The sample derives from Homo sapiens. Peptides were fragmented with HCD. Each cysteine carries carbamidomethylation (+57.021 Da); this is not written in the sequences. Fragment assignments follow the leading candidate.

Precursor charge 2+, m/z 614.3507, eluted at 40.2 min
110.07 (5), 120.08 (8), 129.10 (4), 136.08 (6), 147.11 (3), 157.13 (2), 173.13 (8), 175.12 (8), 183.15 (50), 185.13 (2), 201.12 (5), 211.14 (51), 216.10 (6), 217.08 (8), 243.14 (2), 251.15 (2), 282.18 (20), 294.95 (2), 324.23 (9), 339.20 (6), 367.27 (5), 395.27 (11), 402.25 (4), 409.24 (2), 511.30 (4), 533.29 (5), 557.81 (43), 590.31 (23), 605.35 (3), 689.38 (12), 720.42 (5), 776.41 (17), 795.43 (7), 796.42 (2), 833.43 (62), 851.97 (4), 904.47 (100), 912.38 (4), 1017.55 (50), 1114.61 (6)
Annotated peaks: y1 +R (175.12), y4 +GVA (402.25), y5 +M (533.29), y6 +G (590.31), y7 +V (689.38), y8 +S (776.41), y9 +G (833.43), y10 +A (904.47), y11 +I (1017.55), y12 +P (1114.61), y12^2+ (557.81), b2 +LP (211.14), b3 +I (324.23), b4 +A (395.27), a2 (183.15), a4 (367.27), parent-H2O^2+ (605.35), int IA-CO (157.13), int IA (185.13), int AGS (216.10), int PIA (282.18), int PIAG (339.20)
Top hit: LPIAGSVGMGVAR
ID confidence: 0.99
Close rivals: nothing close
Elemental formula: C53H94N16O15S; Calculated monoisotopic mass: 1226.6805 Da; Intensity explained: 86%; Protein's organism: Homo sapiens; Measured neutral mass: 1226.687 Da